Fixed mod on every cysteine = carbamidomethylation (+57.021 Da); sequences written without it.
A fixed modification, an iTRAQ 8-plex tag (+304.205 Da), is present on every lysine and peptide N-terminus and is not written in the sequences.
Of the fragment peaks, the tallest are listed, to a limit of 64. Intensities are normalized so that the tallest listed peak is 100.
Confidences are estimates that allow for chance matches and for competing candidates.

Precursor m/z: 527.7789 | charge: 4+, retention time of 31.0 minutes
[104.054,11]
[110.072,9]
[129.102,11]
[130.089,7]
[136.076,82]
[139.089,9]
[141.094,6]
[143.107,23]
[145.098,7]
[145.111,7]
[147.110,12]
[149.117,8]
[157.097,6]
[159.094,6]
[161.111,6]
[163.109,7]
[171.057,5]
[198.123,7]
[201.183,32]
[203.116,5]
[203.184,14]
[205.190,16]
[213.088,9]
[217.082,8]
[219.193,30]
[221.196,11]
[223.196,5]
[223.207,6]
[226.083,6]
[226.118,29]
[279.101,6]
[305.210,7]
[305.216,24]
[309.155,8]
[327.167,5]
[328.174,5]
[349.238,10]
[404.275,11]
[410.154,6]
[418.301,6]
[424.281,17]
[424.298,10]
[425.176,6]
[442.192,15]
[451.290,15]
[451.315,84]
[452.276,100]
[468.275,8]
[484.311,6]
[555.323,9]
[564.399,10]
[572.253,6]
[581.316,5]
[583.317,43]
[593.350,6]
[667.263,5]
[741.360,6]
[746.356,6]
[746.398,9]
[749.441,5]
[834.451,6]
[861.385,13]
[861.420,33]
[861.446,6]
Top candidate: FMYDPQTDQNIK
P(correct): 99%
Formula: C80[13C]14H146N22[15N]2O28S
Error: -0.2 ppm
Bonds covered: 5 of 11
Protein: Ubiquitin carboxyl-terminal hydrolase 7 (USP7, A0ABI7WNU8)
Residues: 414-425
Organism: Felis catus
Neutral mass: 2107.086 Da
Labelled peaks: 104.05: M immonium, 136.08: Y immonium, 198.12: internal PQ-CO, 217.08: internal TD, 226.12: internal PQ, 305.21: whole tag, 424.28: a1, 442.19: internal DPQT, 451.32: y1, 452.28: b1, 555.32: a2, 564.40: y2, 583.32: b2, 861.42: b4

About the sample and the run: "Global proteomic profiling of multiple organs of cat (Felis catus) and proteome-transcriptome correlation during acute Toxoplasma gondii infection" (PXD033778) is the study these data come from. The sample was prepared from Felis catus. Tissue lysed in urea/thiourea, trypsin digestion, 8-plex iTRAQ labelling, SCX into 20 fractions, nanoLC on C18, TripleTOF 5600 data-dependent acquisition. Recorded for this sample: time: 7 days post-infection. For digestion, trypsin was used. Spectrometer: TripleTOF 5600.